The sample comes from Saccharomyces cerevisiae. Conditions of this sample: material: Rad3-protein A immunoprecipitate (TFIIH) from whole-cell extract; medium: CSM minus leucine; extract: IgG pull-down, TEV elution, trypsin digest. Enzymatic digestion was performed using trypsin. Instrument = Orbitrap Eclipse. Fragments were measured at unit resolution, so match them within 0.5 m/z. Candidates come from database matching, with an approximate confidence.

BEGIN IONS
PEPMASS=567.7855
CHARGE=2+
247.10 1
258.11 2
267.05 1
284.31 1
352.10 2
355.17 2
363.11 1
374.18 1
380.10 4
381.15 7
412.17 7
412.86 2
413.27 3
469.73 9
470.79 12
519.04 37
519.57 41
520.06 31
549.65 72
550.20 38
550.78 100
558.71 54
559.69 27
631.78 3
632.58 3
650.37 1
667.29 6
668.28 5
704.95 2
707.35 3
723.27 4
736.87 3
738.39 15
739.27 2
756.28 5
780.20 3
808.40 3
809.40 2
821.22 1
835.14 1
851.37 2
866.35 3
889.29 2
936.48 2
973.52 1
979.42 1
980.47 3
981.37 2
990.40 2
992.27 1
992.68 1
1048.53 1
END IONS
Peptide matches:
  GPNGAAVGVGAQH (prob. 99%)
Mods: none
Explained intensity: 26%
Bonds covered: 7 of 12
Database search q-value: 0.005
Protein: Pyruvate dehydrogenase E1 component subunit beta, mitochondrial (PDB1, P32473)
Cleavage: one end was not made by the enzyme
Fragment matches:
y3: 355.17
b5-NH3: 380.10
y4: 412.17
b7-NH3: 550.20
parent-H2O²⁺: 558.71
y7: 667.29
b9: 723.27
y8: 738.39
y8 iso1: 739.27
b11: 851.37
y10: 866.35
y11: 980.47
y11 iso1: 981.37